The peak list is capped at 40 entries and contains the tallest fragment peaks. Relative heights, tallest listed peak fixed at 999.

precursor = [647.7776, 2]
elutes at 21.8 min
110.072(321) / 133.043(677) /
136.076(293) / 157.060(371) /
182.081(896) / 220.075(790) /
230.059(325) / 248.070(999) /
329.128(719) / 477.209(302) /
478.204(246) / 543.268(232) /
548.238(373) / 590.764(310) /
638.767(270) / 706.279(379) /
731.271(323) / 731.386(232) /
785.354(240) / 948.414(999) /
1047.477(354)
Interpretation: C[+57.0215]SVK[+114.0429]NDHSAY, almost certain, 99%
Modifications: carbamidomethylation on C1 and a diglycine remnant of ubiquitin on K4
Elemental formula: C52H79N17O20S
Calculated monoisotopic mass: 1293.5408 Da
Share of listed intensity explained: 82%
Cleavages seen: 6 of 9
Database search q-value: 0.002
Specificity: one end was not made by the enzyme
Residues the ladder does not order: C1-S2, N5-D6, S8-A9
Labelled peaks: 110.072 Imm-H, 133.043 a1, 136.076 Imm-Y, 182.081 y1, 220.075 a2, 230.059 b2-H2O, 248.070 b2, 329.128 b3-H2O, 477.209 y4, 478.204 b7 2+, 548.238 b9-H2O 2+, 638.767 parent-H2O 2+, 706.279 y6, 948.414 y7, 1047.477 y8

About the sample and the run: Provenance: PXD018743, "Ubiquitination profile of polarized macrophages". Sample: Mus musculus. Sample details: material: macrophages; treatment: lipopolysaccharide; extract: K-ε-GG ubiquitin remnant peptide enrichment. The proteins underwent trypsin digestion. The spectra come from Q Exactive, and fragmentation was by HCD.